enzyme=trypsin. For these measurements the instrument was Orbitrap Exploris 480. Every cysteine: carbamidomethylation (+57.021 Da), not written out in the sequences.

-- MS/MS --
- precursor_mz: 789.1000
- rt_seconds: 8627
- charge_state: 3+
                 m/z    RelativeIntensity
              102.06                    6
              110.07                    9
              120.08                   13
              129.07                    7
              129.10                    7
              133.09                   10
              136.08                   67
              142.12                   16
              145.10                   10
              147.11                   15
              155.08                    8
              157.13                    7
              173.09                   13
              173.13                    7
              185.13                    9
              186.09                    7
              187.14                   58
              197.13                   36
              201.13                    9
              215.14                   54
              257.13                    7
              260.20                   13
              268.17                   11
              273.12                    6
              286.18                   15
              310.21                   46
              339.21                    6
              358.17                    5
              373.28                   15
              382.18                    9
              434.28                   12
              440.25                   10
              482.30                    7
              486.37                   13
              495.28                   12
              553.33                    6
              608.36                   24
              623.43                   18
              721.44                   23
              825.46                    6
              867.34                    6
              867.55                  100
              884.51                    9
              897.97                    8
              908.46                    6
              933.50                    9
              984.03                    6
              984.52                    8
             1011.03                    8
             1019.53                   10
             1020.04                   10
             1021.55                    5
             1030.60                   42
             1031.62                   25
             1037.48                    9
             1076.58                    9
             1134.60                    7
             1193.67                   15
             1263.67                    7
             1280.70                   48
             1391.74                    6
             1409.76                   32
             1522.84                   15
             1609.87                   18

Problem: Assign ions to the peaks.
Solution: 147.11: y1 | 260.20: y2 | 373.28: y3 | 187.14: y3^2+ | 486.37: y4 | 623.43: y5 | 867.55: y7 | 434.28: y7^2+ | 1030.60: y8 | 1193.67: y9 | 1280.70: y10 | 1409.76: y11 | 1522.84: y12 | 1609.87: y13 | 897.97: y15^2+ | 933.50: y16^2+ | 984.03: y17^2+ | 1019.53: y18^2+ | 215.14: b2 | 129.10: y1-H2O | 1263.67: y10-NH3 | 1391.74: y11-H2O | 1011.03: y18-NH3^2+ | 197.13: b2-H2O | 310.21: b3-H2O | 482.30: b5-H2O | 553.33: b6-H2O | 825.46: b9-H2O | 129.07: AG internal | 145.10: AT-CO internal | 155.08: AT-H2O internal | 157.13: LA-CO internal | 173.09: AT internal | 173.13: SL-CO internal | 185.13: LA internal | 186.09: GQ internal | 201.13: SL internal | 257.13: AGQ internal | 268.17: TLA-H2O internal | 273.12: GQS internal | 286.18: TLA internal | 358.17: TAGQ internal | 495.28: PFHI internal | 608.36: PFHIL internal | 721.44: PFHILL internal | 102.06: imm E | 110.07: imm H | 120.08: imm F | 136.08: imm Y

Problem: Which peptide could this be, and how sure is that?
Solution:
1. LTLATAGQSLESYYPFHILLK	0.99

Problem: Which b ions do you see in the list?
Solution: b2.

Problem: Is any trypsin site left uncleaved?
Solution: Zero.

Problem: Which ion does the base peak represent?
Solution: m/z 867.55 corresponds to y7, i.e. the last 7 residues (PFHILLK), charge 1+.

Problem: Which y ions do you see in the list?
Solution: y1, y2, y3, y4, y5, y7, y8, y9, y10, y11, y12, y13, y15, y16, y17 and y18.